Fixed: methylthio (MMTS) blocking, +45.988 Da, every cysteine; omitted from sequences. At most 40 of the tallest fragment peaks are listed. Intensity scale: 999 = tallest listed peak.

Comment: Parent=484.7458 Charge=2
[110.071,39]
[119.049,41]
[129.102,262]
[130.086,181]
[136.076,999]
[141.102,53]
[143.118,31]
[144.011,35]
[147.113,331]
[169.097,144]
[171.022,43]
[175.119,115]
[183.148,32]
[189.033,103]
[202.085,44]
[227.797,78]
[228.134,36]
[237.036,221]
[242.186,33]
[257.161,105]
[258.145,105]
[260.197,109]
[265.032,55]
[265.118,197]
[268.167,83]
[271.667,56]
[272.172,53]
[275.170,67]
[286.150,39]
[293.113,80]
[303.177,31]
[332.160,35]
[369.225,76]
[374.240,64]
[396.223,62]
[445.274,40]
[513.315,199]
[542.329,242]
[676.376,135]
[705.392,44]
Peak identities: imm(Y) 136.076, y1 175.119, y4^2+ 257.161, a2 265.118, y2-17 286.150, b2 293.113, y2 303.177, y4 513.315, y5 676.376
Putative peptide: YEYPIQR (90%)
Chemical formula: C45H65N11O13
Monoisotopic mass: 967.4763 Da
Backbone bonds with an ion: 4 of 6
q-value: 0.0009
From protein: Dynein axonemal assembly factor 10 (DNAAF10, Q96MX6)
Organism: Homo sapiens
Observed mass: 967.477 Da
Order not fixed by the main ion series: Y1-E2, P4-I5

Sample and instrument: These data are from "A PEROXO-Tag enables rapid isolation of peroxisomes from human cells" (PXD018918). The sample is from Homo sapiens. Experimental condition: strain: HEK293T; material: whole-cell lysate; extract: none (whole-cell digest); pool: Control-PEROXO and HA-PEROXO cells combined, high pH fractionated. Proteins were proteolysed with trypsin. Measured on Q Exactive HF-X.